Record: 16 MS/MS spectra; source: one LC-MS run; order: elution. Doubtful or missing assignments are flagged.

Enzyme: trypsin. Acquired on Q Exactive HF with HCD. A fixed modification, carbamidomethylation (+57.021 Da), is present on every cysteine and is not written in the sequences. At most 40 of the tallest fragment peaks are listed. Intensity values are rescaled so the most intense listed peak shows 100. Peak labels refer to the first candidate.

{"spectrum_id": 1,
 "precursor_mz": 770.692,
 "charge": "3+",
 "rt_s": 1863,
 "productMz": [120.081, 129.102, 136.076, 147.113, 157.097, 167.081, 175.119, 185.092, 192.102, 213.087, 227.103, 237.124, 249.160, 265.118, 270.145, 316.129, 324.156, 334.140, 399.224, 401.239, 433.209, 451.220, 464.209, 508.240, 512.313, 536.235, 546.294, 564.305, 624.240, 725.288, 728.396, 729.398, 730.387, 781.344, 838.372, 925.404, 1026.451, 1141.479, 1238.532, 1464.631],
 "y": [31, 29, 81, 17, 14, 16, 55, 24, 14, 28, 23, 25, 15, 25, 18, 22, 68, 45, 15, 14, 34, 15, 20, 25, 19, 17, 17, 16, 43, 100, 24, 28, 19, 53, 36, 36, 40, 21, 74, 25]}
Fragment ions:
| m/z | ion |
|---|---|
| 175.119 | y1 +R |
| 464.209 | y4 +SSD |
| 624.240 | y5 +C |
| 725.288 | y6 +T |
| 838.372 | y7 +L |
| 925.404 | y8 +S |
| 1026.451 | y9 +T |
| 1141.479 | y10 +D |
| 1238.532 | y11 +P |
| 1464.631 | y13 +PE |
| 781.344 | y14++ +P |
| 265.118 | b2 +YT |
| 451.220 | b4 +SV |
| 564.305 | b5 +L |
| 334.140 | b3-H2O |
| 433.209 | b4-H2O |
| 546.294 | b5-H2O |
| 237.124 | a2 |
| 324.156 | a3 |
| 157.097 | int PS-CO |
| 167.081 | int PS-H2O |
| 185.092 | int PS |
| 213.087 | int PD |
| 227.103 | int PE |
| 401.239 | int TSVL |
| 508.240 | int PSPPE |
| 536.235 | int PPEPD |
| 136.076 | imm Y |
Hits: {"YTSVLPSPPEPDTSLTCSSDR picked at isotope +1": "99%"}

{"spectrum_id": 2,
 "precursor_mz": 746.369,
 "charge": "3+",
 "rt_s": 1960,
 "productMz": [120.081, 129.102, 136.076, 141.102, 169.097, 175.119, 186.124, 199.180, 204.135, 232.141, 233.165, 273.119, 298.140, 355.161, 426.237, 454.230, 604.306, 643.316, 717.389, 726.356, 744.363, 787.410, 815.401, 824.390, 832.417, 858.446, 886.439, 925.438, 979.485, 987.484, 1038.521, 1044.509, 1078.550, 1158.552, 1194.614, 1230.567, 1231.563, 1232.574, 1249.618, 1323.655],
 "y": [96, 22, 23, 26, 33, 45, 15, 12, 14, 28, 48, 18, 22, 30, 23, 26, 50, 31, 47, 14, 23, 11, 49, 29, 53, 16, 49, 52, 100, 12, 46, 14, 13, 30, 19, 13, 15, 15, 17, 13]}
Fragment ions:
| m/z | ion |
|---|---|
| 175.119 | y1 +R |
| 604.306 | y5 |
| 717.389 | y6 +I |
| 832.417 | y7 +D |
| 979.485 | y8 +F |
| 1078.550 | y9 +V |
| 1249.618 | y11 +GN |
| 643.316 | b7 |
| 744.363 | b8 +T |
| 815.401 | b9 +A |
| 886.439 | b10 +A |
| 987.484 | b11 +T |
| 1044.509 | b12 +G |
| 1158.552 | b13 +N |
| 273.119 | y2-NH3 |
| 726.356 | b8-H2O |
| 787.410 | a9 |
| 858.446 | a10 |
| 120.081 | imm F |
Hits: {"RGTGGVDTAATGNVFDISNLDR picked at isotope +1": "99%"}

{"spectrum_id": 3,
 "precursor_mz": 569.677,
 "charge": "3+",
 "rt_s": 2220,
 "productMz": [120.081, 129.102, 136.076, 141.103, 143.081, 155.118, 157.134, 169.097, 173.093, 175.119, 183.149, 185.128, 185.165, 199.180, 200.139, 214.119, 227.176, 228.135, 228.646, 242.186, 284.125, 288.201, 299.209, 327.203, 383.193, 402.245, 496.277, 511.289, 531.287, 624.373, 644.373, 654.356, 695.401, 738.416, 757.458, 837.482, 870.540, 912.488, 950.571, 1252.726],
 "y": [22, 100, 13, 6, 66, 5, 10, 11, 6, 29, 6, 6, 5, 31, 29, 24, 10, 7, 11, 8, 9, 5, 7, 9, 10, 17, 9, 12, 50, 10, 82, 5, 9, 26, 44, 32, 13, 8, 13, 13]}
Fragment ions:
| m/z | ion |
|---|---|
| 175.119 | y1 +R |
| 288.201 | y2 +L |
| 402.245 | y3 +N |
| 531.287 | y4 +E |
| 644.373 | y5 +L |
| 757.458 | y6 +L |
| 870.540 | y7 +L |
| 1252.726 | y11 |
| 143.081 | b2 +AA |
| 214.119 | b3 +A |
| 327.203 | b4 +L |
| 738.416 | b8 |
| 837.482 | b9 +V |
| 950.571 | b10 +L |
| 299.209 | a4 |
| 157.134 | int AL-CO |
| 185.128 | int AL |
| 199.180 | int LL-CO |
| 200.139 | int NL-CO |
| 227.176 | int LL |
| 228.135 | int NL |
| 242.186 | int LK |
| 284.125 | int PGE |
| 383.193 | int PGEV |
| 496.277 | int PGEVL |
Hits: {"AAALKPGEVLLLENLR": "99%"}
Peptide ends: one end was not made by the enzyme

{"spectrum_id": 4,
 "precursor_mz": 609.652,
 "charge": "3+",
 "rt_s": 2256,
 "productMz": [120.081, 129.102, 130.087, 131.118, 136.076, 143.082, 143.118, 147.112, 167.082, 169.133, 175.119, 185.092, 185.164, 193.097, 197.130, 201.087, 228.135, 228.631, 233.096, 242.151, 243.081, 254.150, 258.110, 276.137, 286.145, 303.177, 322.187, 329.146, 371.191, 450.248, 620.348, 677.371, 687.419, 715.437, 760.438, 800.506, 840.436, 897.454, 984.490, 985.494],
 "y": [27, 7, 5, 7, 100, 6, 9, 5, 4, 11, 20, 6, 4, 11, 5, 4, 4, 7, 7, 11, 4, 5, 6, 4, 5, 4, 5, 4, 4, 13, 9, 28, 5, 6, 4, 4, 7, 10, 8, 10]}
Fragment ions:
| m/z | ion |
|---|---|
| 175.119 | y1 +R |
| 303.177 | y2 +Q |
| 450.248 | y3 +F |
| 620.348 | y5 +GI |
| 677.371 | y6 +G |
| 897.454 | y8 +GY |
| 242.151 | b2 +IQ |
| 371.191 | b3 +E |
| 840.436 | b8 |
| 984.490 | b10 +SG |
| 286.145 | y2-NH3 |
| 201.087 | int EA |
| 228.135 | int GGI |
| 258.110 | int QE |
| 329.146 | int QEA |
| 120.081 | imm F |
| 136.076 | imm Y |
| 985.494 | b10 iso1 |
Hits: {"IQEAVDALSGYGGIFQR picked at isotope +3": "99%"}

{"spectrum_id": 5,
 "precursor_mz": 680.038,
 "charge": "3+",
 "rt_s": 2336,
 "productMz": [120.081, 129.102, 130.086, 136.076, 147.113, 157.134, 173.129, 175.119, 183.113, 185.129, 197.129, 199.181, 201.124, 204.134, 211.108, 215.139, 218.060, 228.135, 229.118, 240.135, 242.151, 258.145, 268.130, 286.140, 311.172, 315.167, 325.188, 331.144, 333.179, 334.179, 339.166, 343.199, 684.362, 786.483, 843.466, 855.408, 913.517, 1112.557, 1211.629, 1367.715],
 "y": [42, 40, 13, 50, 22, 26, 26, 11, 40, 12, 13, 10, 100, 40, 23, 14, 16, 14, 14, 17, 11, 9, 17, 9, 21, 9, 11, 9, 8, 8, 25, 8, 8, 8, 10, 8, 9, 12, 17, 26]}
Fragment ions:
| m/z | ion |
|---|---|
| 147.113 | y1 +K |
| 204.134 | y2 +G |
| 333.179 | y3 +E |
| 855.408 | y7 |
| 1112.557 | y9 +TR |
| 1211.629 | y10 +V |
| 1367.715 | y12 +GV |
| 684.362 | y12++ |
| 229.118 | b2 +EV |
| 286.140 | b3 +G |
| 129.102 | y1-H2O |
| 130.086 | y1-NH3 |
| 315.167 | y3-H2O |
| 211.108 | b2-H2O |
| 268.130 | b3-H2O |
| 339.166 | b4-H2O |
| 201.124 | a2 |
| 258.145 | a3 |
| 157.134 | int AL-CO |
| 185.129 | int AL |
| 197.129 | int LT-H2O |
| 215.139 | int LT |
| 228.135 | int VGA |
| 242.151 | int GAL |
| 343.199 | int GALT |
| 120.081 | imm F |
Hits: {"EVGALTVGVVTRPFMFEGK picked at isotope +1": "90%"}

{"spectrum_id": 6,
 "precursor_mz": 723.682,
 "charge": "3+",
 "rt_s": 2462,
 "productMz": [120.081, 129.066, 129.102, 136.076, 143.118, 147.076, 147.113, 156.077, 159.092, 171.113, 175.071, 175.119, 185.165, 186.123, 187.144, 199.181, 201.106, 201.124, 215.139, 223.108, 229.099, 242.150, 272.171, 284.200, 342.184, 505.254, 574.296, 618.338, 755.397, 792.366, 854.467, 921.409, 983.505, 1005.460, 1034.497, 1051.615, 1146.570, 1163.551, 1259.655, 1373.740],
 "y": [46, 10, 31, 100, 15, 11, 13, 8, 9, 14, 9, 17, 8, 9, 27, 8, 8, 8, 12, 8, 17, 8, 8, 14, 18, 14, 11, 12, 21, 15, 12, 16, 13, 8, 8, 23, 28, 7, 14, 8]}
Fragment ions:
| m/z | ion |
|---|---|
| 175.119 | y1 +R |
| 505.254 | y4 +GSW |
| 618.338 | y5 +L |
| 755.397 | y6 +H |
| 854.467 | y7 +V |
| 983.505 | y8 +E |
| 1146.570 | y9 +Y |
| 1259.655 | y10 +I |
| 175.071 | b2 +SS |
| 147.076 | a2 |
| 143.118 | int LG-CO |
| 171.113 | int LG |
| 201.106 | int PM-CO |
| 229.099 | int PM |
| 342.184 | int PML |
| 136.076 | imm Y |
| 159.092 | imm W |
Hits: {"SSYDNPMLIYEVHLGSWR picked at isotope +2": "98%"}

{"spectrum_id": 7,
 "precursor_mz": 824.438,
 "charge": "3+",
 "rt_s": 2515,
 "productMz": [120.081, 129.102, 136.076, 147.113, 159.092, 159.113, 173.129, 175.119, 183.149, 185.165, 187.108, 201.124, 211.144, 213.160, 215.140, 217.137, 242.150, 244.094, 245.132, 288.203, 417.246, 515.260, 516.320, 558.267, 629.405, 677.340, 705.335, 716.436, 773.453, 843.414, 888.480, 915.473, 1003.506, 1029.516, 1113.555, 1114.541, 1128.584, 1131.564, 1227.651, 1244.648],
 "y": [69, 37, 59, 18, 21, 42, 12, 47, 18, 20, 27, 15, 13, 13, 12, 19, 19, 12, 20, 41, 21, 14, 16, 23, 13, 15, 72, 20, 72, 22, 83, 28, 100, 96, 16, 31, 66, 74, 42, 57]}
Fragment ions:
| m/z | ion |
|---|---|
| 175.119 | y1 +R |
| 288.203 | y2 +I |
| 417.246 | y3 +E |
| 716.436 | y6 +SLV |
| 773.453 | y7 +G |
| 888.480 | y8 +N(+0.98) |
| 1003.506 | y9 +D |
| 1131.564 | y10 +Q |
| 1244.648 | y11 +I |
| 187.108 | b2 +SV |
| 558.267 | b5 +YAH |
| 705.335 | b6 +F |
| 915.473 | b8 +PI |
| 1029.516 | b9 +N |
| 515.260 | b9++ |
| 1128.584 | b10 +V |
| 1227.651 | b11 +V |
| 1113.555 | y10-H2O |
| 1114.541 | y10-NH3 |
| 159.113 | a2 |
| 677.340 | a6 |
| 173.129 | int SL-CO |
| 183.149 | int PI-CO |
| 185.165 | int VI-CO |
| 201.124 | int SL |
| 211.144 | int PI |
| 213.160 | int VI |
| 242.150 | int IQ |
| 244.094 | int QD |
| 120.081 | imm F |
| 136.076 | imm Y |
Hits: {"SVYAHFPINVVIQDN(+0.98)GSLVEIR": "99%"}

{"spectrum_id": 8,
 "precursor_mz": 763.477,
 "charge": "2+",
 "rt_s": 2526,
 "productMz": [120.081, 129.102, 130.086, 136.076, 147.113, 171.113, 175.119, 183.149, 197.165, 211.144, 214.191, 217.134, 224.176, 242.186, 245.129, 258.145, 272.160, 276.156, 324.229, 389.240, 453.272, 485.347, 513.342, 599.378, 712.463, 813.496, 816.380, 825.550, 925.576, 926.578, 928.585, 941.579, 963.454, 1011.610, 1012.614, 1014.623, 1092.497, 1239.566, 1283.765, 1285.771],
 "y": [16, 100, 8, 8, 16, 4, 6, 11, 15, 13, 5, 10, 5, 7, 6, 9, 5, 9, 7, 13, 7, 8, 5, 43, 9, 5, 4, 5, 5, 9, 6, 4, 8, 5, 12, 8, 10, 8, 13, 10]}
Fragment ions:
| m/z | ion |
|---|---|
| 147.113 | y1 +K |
| 276.156 | y2 +E |
| 389.240 | y3 +L |
| 599.378 | y5 +PI |
| 712.463 | y6 +L |
| 825.550 | y7 +I |
| 1011.610 | y9 +AD |
| 242.186 | b2 +KI |
| 513.342 | b5 +SAI |
| 925.576 | b9 |
| 129.102 | y1-H2O |
| 130.086 | y1-NH3 |
| 258.145 | y2-H2O |
| 224.176 | b2-H2O |
| 214.191 | a2 |
| 485.347 | a5 |
| 272.160 | int ISA |
| 324.229 | int ILP |
| 453.272 | int PILE |
| 926.578 | b9 iso1 |
| 1012.614 | y9 iso1 |
Hits: {"KISAIADILPILEK picked at isotope +2": "99%"}

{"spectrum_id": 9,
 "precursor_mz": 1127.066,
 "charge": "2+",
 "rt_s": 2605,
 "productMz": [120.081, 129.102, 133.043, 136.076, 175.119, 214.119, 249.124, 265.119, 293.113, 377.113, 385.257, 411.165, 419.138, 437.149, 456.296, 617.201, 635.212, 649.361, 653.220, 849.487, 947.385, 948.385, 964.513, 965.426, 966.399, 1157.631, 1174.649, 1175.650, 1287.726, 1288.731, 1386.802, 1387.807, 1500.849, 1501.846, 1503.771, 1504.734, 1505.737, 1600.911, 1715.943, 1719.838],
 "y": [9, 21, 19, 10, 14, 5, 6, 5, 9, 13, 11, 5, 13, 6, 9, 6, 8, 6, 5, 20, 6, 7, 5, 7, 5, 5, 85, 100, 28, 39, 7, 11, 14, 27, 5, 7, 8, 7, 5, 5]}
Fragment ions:
| m/z | ion |
|---|---|
| 175.119 | y1 +R |
| 385.257 | y3 +PI |
| 649.361 | y5 +YT |
| 849.487 | y7 +SI |
| 964.513 | y8 +D |
| 1174.649 | y10 +PI |
| 1287.726 | y11 +I |
| 1386.802 | y12 +V |
| 1500.849 | y13 +N |
| 437.149 | b3 +EFC |
| 653.220 | b5 +TD |
| 1157.631 | y10-NH3 |
| 419.138 | b3-H2O |
| 635.212 | b5-H2O |
| 947.385 | b8-H2O |
| 948.385 | b8-NH3 |
| 249.124 | a2 |
| 214.119 | int VN |
| 265.119 | int YT |
| 377.113 | int CTD |
| 120.081 | imm F |
| 133.043 | imm C(cam) |
| 136.076 | imm Y |
| 1175.650 | y10 iso1 |
| 1288.731 | y11 iso1 |
| 1387.807 | y12 iso1 |
| 1501.846 | y13 iso1 |
Hits: {"EFCTDVNVIPIDSIYTPIR picked at isotope +1": "75%", "EFCTDVN(+0.98)VIPIDSIYTPIR": "25%"}
The 1 Da shift has two readings: isotope or deamidation.

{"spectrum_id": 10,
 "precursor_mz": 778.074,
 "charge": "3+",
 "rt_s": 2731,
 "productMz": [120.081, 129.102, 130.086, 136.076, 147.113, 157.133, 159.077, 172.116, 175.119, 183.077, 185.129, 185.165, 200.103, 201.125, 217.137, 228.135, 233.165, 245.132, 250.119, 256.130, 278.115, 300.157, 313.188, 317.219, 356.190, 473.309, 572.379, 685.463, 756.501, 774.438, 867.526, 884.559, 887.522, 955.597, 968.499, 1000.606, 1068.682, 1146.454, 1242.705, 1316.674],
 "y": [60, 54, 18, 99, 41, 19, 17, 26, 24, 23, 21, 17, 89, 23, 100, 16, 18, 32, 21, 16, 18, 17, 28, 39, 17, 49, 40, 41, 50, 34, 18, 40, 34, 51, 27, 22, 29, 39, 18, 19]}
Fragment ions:
| m/z | ion |
|---|---|
| 147.113 | y1 +K |
| 317.219 | y3 +GL |
| 473.309 | y5 +GV |
| 572.379 | y6 +V |
| 685.463 | y7 +I |
| 756.501 | y8 +A |
| 884.559 | y9 +Q |
| 955.597 | y10 +A |
| 1068.682 | y11 +L |
| 159.077 | b2 +TG |
| 129.102 | y1-H2O |
| 130.086 | y1-NH3 |
| 867.526 | y9-NH3 |
| 1146.454 | b13-H2O |
| 313.188 | int LAQ |
Hits: {"TGDDAGDGTTTATVLAQAIVGVGLK picked at isotope +1": "90%"}

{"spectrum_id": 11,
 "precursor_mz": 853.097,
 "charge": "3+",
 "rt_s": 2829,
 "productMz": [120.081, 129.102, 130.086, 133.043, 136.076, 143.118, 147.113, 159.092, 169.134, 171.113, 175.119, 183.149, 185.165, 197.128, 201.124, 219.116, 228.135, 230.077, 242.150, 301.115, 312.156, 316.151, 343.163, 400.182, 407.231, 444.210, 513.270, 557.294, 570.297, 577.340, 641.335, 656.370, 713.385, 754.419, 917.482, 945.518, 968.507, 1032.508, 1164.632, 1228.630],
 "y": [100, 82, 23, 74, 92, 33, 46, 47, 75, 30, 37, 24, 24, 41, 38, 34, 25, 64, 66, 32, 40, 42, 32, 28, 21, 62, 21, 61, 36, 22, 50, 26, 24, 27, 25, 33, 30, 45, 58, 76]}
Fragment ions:
| m/z | ion |
|---|---|
| 147.113 | y1 +K |
| 407.231 | y3 +M(+15.99)L |
| 570.297 | y4 +Y |
| 641.335 | y5 +A |
| 754.419 | y6 +L |
| 917.482 | y7 +Y |
| 1032.508 | y8 +D |
| 1228.630 | y10 +PV |
| 316.151 | b3 +SDI |
| 444.210 | b4 +Q |
| 557.294 | b5 +I |
| 713.385 | b7 +VG |
| 129.102 | y1-H2O |
| 130.086 | y1-NH3 |
| 577.340 | y5-CH4SO |
| 968.507 | y8-CH4SO |
| 1164.632 | y10-CH4SO |
| 312.156 | int PVD |
| 343.163 | int IND |
| 400.182 | int GIND |
| 133.043 | imm C(cam) |
| 136.076 | imm Y |
Hits: {"SDIQIVGINDLCPVDYLAYM(+15.99)LK picked at isotope +1": "98%"}

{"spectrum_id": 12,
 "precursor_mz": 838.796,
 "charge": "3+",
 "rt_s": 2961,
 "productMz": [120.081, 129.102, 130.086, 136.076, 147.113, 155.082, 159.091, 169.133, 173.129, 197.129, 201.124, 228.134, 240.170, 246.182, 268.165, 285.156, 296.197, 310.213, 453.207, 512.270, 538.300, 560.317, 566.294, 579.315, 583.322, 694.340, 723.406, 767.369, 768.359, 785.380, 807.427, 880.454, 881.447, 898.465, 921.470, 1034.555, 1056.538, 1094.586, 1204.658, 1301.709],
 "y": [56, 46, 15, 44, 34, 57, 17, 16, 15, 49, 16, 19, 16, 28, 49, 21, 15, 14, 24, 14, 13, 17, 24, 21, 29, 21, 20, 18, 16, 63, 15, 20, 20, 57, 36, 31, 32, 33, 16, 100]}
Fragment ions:
| m/z | ion |
|---|---|
| 147.113 | y1 +K |
| 246.182 | y2 +V |
| 579.315 | y5 +FAD |
| 694.340 | y6 +D |
| 807.427 | y7 +L |
| 921.470 | y8 +N |
| 1034.555 | y9 +I |
| 1204.658 | y11 +GI |
| 1301.709 | y12 +P |
| 285.156 | b3 +QGV |
| 583.322 | b6 +QGI |
| 785.380 | b8 +SD |
| 898.465 | b9 +L |
| 129.102 | y1-H2O |
| 130.086 | y1-NH3 |
| 453.207 | b5-NH3 |
| 566.294 | b6-NH3 |
| 767.369 | b8-H2O |
| 768.359 | b8-NH3 |
| 880.454 | b9-H2O |
| 1094.586 | b11-H2O |
| 155.082 | int PG |
| 169.133 | int VP-CO |
| 173.129 | int IS-CO |
| 197.129 | int VP |
| 201.124 | int IS |
| 228.134 | int VQ |
| 268.165 | int PGI |
| 120.081 | imm F |
Hits: {"QGVQGISDLITVPGIINLDFADVK picked at isotope +2": "99%"}

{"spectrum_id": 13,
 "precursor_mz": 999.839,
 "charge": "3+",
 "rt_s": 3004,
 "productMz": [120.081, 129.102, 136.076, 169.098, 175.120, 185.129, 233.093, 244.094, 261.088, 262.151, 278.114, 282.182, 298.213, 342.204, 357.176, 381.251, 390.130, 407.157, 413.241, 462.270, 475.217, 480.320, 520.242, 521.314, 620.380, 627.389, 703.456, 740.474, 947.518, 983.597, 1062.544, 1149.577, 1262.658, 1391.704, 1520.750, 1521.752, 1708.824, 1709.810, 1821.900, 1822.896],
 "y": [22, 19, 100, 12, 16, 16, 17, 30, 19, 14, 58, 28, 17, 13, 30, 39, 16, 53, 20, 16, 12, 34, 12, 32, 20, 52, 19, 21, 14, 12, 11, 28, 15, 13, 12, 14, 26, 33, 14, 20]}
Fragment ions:
| m/z | ion |
|---|---|
| 175.120 | y1 +R |
| 262.151 | y2 +S |
| 462.270 | y4 +TV |
| 947.518 | y8 |
| 1062.544 | y9 +D |
| 1149.577 | y10 +S |
| 1262.658 | y11 +L |
| 1391.704 | y12 +E |
| 1520.750 | y13 +E |
| 1708.824 | y15 +GM |
| 1821.900 | y16 +L |
| 278.114 | b2 +YN |
| 407.157 | b3 +E |
| 520.242 | b4 +L |
| 261.088 | b2-NH3 |
| 390.130 | b3-NH3 |
| 185.129 | int IA |
| 244.094 | int NE |
| 298.213 | int IIA |
| 342.204 | int DII |
| 357.176 | int NEL |
| 413.241 | int DIIA |
| 136.076 | imm Y |
| 1521.752 | y13 iso1 |
| 1822.896 | y16 iso1 |
Hits: {"YNELQDIIAILGMEELSDEDKLTVSR picked at isotope +3": "98%"}

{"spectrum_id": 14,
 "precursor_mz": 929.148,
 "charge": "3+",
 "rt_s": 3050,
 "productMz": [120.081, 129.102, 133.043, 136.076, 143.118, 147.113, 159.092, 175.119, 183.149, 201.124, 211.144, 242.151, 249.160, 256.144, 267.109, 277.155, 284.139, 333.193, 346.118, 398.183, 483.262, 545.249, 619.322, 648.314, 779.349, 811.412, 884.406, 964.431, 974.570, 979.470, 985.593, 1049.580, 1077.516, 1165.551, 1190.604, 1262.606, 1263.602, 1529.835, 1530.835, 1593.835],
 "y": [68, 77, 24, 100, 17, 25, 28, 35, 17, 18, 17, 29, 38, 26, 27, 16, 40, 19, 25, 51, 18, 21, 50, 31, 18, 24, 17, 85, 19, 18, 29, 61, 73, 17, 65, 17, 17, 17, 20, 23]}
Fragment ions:
| m/z | ion |
|---|---|
| 147.113 | y1 +K |
| 333.193 | y2 +W |
| 1049.580 | y8 |
| 1593.835 | y12 |
| 267.109 | b2 +HE |
| 619.322 | b6 |
| 779.349 | b7 +C |
| 964.431 | b9 +GQ |
| 1077.516 | b10 +I |
| 1190.604 | b11 +I |
| 129.102 | y1-H2O |
| 985.593 | y8-CH4SO |
| 1529.835 | y12-CH4SO |
| 183.149 | int IP-CO |
| 211.144 | int IP |
| 242.151 | int QI |
| 256.144 | int PW-CO |
| 284.139 | int PW |
| 346.118 | int CGQ |
| 398.183 | int PWN |
| 545.249 | int PWNF |
| 120.081 | imm F |
| 133.043 | imm C(cam) |
| 159.092 | imm W |
| 1530.835 | y12-CH4SO iso1 |
Hits: {"HEPVGVCGQIIPWNFPLVM(+15.99)FIWK picked at isotope +2": "90%"}

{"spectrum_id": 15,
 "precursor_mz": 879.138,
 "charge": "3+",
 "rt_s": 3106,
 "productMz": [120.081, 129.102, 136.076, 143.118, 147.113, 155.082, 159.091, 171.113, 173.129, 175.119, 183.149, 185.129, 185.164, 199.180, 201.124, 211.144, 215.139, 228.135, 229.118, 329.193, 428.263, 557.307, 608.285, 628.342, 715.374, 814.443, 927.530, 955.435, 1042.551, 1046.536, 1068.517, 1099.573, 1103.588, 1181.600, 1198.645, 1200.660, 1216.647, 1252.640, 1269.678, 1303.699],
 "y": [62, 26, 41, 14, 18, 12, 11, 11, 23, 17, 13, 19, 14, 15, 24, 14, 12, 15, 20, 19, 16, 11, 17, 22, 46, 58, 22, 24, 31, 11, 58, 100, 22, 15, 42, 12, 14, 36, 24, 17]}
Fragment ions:
| m/z | ion |
|---|---|
| 175.119 | y1 +R |
| 329.193 | y3 +GP |
| 428.263 | y4 +V |
| 557.307 | y5 +E |
| 628.342 | y6 +A |
| 715.374 | y7 +S |
| 814.443 | y8 +V |
| 927.530 | y9 +I |
| 1042.551 | y10 +D |
| 1099.573 | y11 +G |
| 1198.645 | y12 +V |
| 1269.678 | y13 +A |
| 608.285 | b5 |
| 955.435 | b8 +PSY |
| 1068.517 | b9 +L |
| 1181.600 | b10 +I |
| 1252.640 | b11 +A |
| 143.118 | int AV-CO |
| 155.082 | int GP |
| 171.113 | int AV |
| 183.149 | int PI-CO |
| 185.129 | int IA |
| 201.124 | int DI-CO |
| 211.144 | int PI |
| 228.135 | int AVG |
| 229.118 | int DI |
| 136.076 | imm Y |
Hits: {"MEHPIPSYLIALAVGDIVSAEVGPR picked at isotope +1": "99%"}

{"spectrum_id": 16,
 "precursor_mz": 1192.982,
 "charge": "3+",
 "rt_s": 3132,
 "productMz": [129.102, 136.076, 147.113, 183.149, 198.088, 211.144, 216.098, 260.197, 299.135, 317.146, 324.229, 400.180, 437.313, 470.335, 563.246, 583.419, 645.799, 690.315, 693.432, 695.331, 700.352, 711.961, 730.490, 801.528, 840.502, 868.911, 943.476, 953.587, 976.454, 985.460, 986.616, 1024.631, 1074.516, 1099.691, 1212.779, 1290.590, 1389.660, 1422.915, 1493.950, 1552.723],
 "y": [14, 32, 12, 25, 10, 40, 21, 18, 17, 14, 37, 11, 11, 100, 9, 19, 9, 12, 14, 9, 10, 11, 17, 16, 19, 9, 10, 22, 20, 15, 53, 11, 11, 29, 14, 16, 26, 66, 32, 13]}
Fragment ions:
| m/z | ion |
|---|---|
| 147.113 | y1 +K |
| 260.197 | y2 +L |
| 470.335 | y4 +PL |
| 583.419 | y5 +L |
| 730.490 | y6 +F |
| 801.528 | y7 +A |
| 1099.691 | y10 +LGQ |
| 1212.779 | y11 +L |
| 1422.915 | y13 +PL |
| 711.961 | y13++ |
| 1493.950 | y14 +A |
| 700.352 | b6 |
| 943.476 | b8 +KD |
| 1074.516 | b9 +M |
| 1290.590 | b11 +SE |
| 645.799 | b11++ |
| 1389.660 | b12 +V |
| 695.331 | b12++ |
| 1552.723 | b13 +Y |
| 985.460 | b17++ |
| 129.102 | y1-H2O |
| 868.911 | b15-H2O++ |
| 976.454 | b17-H2O++ |
| 183.149 | int PL-CO |
| 198.088 | int TN-H2O |
| 211.144 | int PL |
| 216.098 | int TN |
| 299.135 | int TTN-H2O |
| 317.146 | int TTN |
| 324.229 | int PLL |
| 437.313 | int PLLL |
| 136.076 | imm Y |
Hits: {"LENETLKDMSEVYTTNTIAPLLLGQAFLPLLK picked at isotope +1": "99%"}